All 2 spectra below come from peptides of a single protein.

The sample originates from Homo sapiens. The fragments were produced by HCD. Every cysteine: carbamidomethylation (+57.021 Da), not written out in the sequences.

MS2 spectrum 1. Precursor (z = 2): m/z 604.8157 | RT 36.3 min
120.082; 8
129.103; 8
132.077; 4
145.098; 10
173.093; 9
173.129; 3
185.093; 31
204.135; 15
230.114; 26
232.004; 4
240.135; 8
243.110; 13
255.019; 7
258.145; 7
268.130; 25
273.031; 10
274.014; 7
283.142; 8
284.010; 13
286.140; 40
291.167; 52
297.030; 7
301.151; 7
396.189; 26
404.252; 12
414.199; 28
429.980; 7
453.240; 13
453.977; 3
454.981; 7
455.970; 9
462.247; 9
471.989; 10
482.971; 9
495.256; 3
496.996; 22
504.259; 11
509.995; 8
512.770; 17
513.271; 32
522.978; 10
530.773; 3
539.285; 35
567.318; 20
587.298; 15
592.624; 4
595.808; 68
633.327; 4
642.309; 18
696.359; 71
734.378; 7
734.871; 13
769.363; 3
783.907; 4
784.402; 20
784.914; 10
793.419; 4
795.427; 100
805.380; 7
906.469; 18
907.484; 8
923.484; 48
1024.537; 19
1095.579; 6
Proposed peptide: (ac)-AATQVEYISGK (very high, 99%)
Assigned peaks:
- 204.14: y2
- 291.17: y3
- 404.25: y4
- 567.32: y5
- 696.36: y6
- 795.43: y7
- 923.48: y8
- 462.25: y8^2
- 1024.54: y9
- 512.77: y9^2
- 1095.58: y10
- 185.09: b2
- 286.14: b3
- 414.20: b4
- 513.27: b5
- 642.31: b6
- 805.38: b7
- 129.10: y1-H2O
- 453.24: y8-H2O^2
- 504.26: y9-NH3^2
- 539.29: y10-H2O^2
- 268.13: b3-H2O
- 396.19: b4-H2O
- 495.26: b5-H2O
- 258.15: a3
- 595.81: p-H2O^2
- 145.10: int(AT-CO)
- 173.09: int(AT)
- 230.11: int(TQ)
- 283.14: int(ATQ-H2O)
- 301.15: int(ATQ)

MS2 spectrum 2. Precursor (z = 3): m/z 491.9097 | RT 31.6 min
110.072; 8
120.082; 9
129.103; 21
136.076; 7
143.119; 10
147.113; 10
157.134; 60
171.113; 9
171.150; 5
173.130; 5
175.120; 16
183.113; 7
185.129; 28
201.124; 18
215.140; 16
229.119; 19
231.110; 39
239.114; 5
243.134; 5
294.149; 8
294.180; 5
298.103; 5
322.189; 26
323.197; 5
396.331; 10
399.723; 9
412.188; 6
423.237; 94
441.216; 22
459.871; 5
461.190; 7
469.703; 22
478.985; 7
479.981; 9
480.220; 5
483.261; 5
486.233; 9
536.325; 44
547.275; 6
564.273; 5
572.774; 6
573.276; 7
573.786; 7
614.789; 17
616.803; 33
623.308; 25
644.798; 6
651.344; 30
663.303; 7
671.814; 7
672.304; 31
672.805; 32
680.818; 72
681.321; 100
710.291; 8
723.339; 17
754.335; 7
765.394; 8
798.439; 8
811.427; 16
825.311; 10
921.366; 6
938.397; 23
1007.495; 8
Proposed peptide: IDTHNQNDLTFR (very high, 99%)
Assigned peaks:
- 175.12: y1
- 322.19: y2
- 423.24: y3
- 536.33: y4
- 651.34: y5
- 765.39: y6
- 1007.50: y8
- 572.77: y9^2
- 623.31: y10^2
- 680.82: y11^2
- 229.12: b2
- 412.19: b7^2
- 938.40: b8
- 469.70: b8^2
- 564.27: y9-NH3^2
- 614.79: y10-NH3^2
- 671.81: y11-H2O^2
- 672.30: y11-NH3^2
- 921.37: b8-NH3
- 461.19: b8-NH3^2
- 201.12: a2
- 486.23: p-NH3^3
- 215.14: int(LT)
- 239.11: int(TH)
- 110.07: imm(H)
- 120.08: imm(F)
- 573.28: y9^2 13C
- 672.81: y11-NH3^2 13C
- 681.32: y11^2 13C

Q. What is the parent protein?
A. U6 snRNA (guanine-N(2))-methyltransferase THUMPD2 (THUMPD2, Q9BTF0).

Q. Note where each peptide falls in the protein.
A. AATQVEYISGK (39-49), IDTHNQNDLTFR (197-208).

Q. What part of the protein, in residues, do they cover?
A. Of 503 residues, they cover 23 (5%).